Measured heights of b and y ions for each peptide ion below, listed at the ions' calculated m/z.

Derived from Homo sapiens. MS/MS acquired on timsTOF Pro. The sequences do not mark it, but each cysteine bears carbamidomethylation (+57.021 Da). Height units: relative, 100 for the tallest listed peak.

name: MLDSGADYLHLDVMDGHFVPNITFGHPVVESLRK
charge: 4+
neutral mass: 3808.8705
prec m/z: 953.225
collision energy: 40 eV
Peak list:
m/z: 464.285 Int.: 100 y8^2+
m/z: 360.159 Int.: 76 b3
m/z: 853.340 Int.: 74 b8
m/z: 561.325 Int.: 72 y10^2+
m/z: 532.814 Int.: 70 y9^2+
m/z: 935.909 Int.: 65 b17^2+
m/z: 830.509 Int.: 63 y7
m/z: 504.212 Int.: 61 b5
m/z: 447.191 Int.: 59 b4
m/z: 798.946 Int.: 57 y14^2+
m/z: 847.473 Int.: 45 y15^2+
m/z: 503.330 Int.: 44 y4
m/z: 632.373 Int.: 35 y5
m/z: 1039.071 Int.: 33 y18^2+
m/z: 927.562 Int.: 28 y8
m/z: 731.441 Int.: 15 y6
m/z: 575.249 Int.: 13 b6
m/z: 966.424 Int.: 13 b9
m/z: 1009.443 Int.: 12 b18^2+

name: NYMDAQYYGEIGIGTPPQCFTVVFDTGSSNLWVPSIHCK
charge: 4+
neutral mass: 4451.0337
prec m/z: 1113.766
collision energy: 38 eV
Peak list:
m/z: 409.154 Int.: 100 b3
m/z: 278.114 Int.: 77 b2
m/z: 595.218 Int.: 59 b5
m/z: 723.277 Int.: 42 b6
m/z: 1147.567 Int.: 42 y20^2+
m/z: 741.371 Int.: 41 y6
m/z: 1235.467 Int.: 35 b10
m/z: 1467.699 Int.: 35 y26^2+
m/z: 1026.519 Int.: 29 y8
m/z: 1439.189 Int.: 23 y25^2+
m/z: 524.181 Int.: 17 b4
m/z: 1388.665 Int.: 17 y24^2+
m/z: 840.440 Int.: 16 y7
m/z: 886.340 Int.: 16 b7
m/z: 1552.752 Int.: 9 y28^2+
m/z: 1049.403 Int.: 8 b8

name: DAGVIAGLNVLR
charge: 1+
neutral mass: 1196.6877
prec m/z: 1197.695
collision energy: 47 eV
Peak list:
m/z: 527.282 Int.: 100 b6
m/z: 343.161 Int.: 69 b4
m/z: 742.457 Int.: 50 y7
m/z: 584.304 Int.: 33 b7
m/z: 1011.631 Int.: 24 y10
m/z: 1082.668 Int.: 12 y11

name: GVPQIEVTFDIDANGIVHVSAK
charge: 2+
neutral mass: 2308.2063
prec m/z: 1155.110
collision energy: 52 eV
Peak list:
m/z: 305.182 Int.: 100 y3
m/z: 640.378 Int.: 100 y6
m/z: 624.335 Int.: 73 b6
m/z: 810.483 Int.: 70 y8
m/z: 995.563 Int.: 66 y10
m/z: 404.250 Int.: 60 y4
m/z: 495.293 Int.: 59 b5
m/z: 924.526 Int.: 52 y9
m/z: 1110.590 Int.: 45 y11
m/z: 723.404 Int.: 41 b7
m/z: 1086.547 Int.: 38 b10
m/z: 1314.658 Int.: 29 b12
m/z: 824.451 Int.: 27 b8
m/z: 382.208 Int.: 24 b4
m/z: 541.309 Int.: 22 y5
m/z: 1223.674 Int.: 14 y12
m/z: 971.520 Int.: 12 b9
m/z: 1199.631 Int.: 11 b11
m/z: 1338.701 Int.: 11 y13

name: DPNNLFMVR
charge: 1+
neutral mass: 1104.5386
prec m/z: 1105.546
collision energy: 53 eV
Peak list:
m/z: 990.519 Int.: 100 y8
m/z: 327.130 Int.: 14 b3
m/z: 931.434 Int.: 14 b8
m/z: 554.257 Int.: 11 b5
m/z: 893.466 Int.: 11 y7
m/z: 552.296 Int.: 9 y4
m/z: 441.173 Int.: 9 b4
m/z: 701.325 Int.: 8 b6
m/z: 779.423 Int.: 4 y6
m/z: 665.380 Int.: 4 y5
m/z: 832.366 Int.: 3 b7

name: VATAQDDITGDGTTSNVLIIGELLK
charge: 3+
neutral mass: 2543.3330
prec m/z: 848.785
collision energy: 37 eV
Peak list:
m/z: 672.429 Int.: 100 y6
m/z: 898.597 Int.: 51 y8
m/z: 785.513 Int.: 42 y7
m/z: 272.160 Int.: 32 b3
m/z: 1087.490 Int.: 24 b11
m/z: 865.980 Int.: 23 y17^2+
m/z: 559.345 Int.: 22 y5
m/z: 701.310 Int.: 20 b7
m/z: 336.718 Int.: 18 y6^2+
m/z: 1457.857 Int.: 18 y14
m/z: 814.394 Int.: 17 b8
m/z: 1433.639 Int.: 16 b15
m/z: 502.324 Int.: 15 y4
m/z: 1144.512 Int.: 15 b12
m/z: 599.874 Int.: 13 y11^2+
m/z: 260.197 Int.: 12 y2
m/z: 997.666 Int.: 12 y9
m/z: 1101.579 Int.: 12 y21^2+
m/z: 1111.708 Int.: 11 y10
m/z: 373.281 Int.: 11 y3
m/z: 1198.741 Int.: 10 y11
m/z: 1299.788 Int.: 9 y12
m/z: 586.283 Int.: 9 b6
m/z: 815.457 Int.: 9 y16^2+
m/z: 922.522 Int.: 7 y18^2+
m/z: 1245.559 Int.: 7 b13
m/z: 915.442 Int.: 4 b9
m/z: 972.463 Int.: 4 b10
m/z: 650.398 Int.: 4 y12^2+
m/z: 471.256 Int.: 3 b5
m/z: 980.036 Int.: 3 y19^2+

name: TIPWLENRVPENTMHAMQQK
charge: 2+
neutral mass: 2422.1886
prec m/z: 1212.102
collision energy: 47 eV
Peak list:
m/z: 740.398 Int.: 100 b6
m/z: 605.308 Int.: 89 y5
m/z: 498.271 Int.: 70 b4
m/z: 611.355 Int.: 64 b5
m/z: 1314.593 Int.: 58 y11
m/z: 534.270 Int.: 46 y4
m/z: 742.366 Int.: 33 y6
m/z: 1010.542 Int.: 33 b8
m/z: 1109.610 Int.: 31 b9
m/z: 403.230 Int.: 13 y3
m/z: 974.455 Int.: 12 y8

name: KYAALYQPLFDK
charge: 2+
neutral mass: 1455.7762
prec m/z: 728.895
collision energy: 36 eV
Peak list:
m/z: 409.208 Int.: 100 y3
m/z: 619.345 Int.: 70 y5
m/z: 910.467 Int.: 67 y7
m/z: 262.140 Int.: 67 y2
m/z: 1165.625 Int.: 41 y10
m/z: 292.166 Int.: 39 b2
m/z: 522.292 Int.: 37 y4
m/z: 434.240 Int.: 36 b4
m/z: 363.203 Int.: 33 b3
m/z: 1023.551 Int.: 32 y8
m/z: 547.324 Int.: 31 b5
m/z: 747.404 Int.: 29 y6
m/z: 838.446 Int.: 29 b7
m/z: 1195.651 Int.: 27 b10
m/z: 1048.583 Int.: 21 b9
m/z: 710.387 Int.: 20 b6
m/z: 1328.688 Int.: 19 y11
m/z: 1094.588 Int.: 16 y9

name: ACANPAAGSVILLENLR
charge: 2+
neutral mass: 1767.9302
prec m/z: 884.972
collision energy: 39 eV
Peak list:
m/z: 417.155 Int.: 100 b4
m/z: 757.457 Int.: 94 y6
m/z: 1113.663 Int.: 80 y10
m/z: 585.245 Int.: 71 b6
m/z: 531.289 Int.: 66 y4
m/z: 644.373 Int.: 64 y5
m/z: 870.541 Int.: 64 y7
m/z: 656.282 Int.: 62 b7
m/z: 303.112 Int.: 61 b3
m/z: 232.075 Int.: 57 b2
m/z: 402.246 Int.: 45 y3
m/z: 1352.790 Int.: 35 y13
m/z: 713.304 Int.: 32 b8
m/z: 800.336 Int.: 32 b9
m/z: 1012.488 Int.: 28 b11
m/z: 899.404 Int.: 28 b10
m/z: 969.609 Int.: 28 y8
m/z: 1184.700 Int.: 28 y11
m/z: 514.208 Int.: 25 b5
m/z: 1056.641 Int.: 19 y9
m/z: 1255.737 Int.: 19 y12
m/z: 288.203 Int.: 16 y2
m/z: 1466.833 Int.: 13 y14
m/z: 1537.870 Int.: 7 y15
m/z: 1238.656 Int.: 7 b13
m/z: 1367.699 Int.: 4 b14
m/z: 1125.572 Int.: 3 b12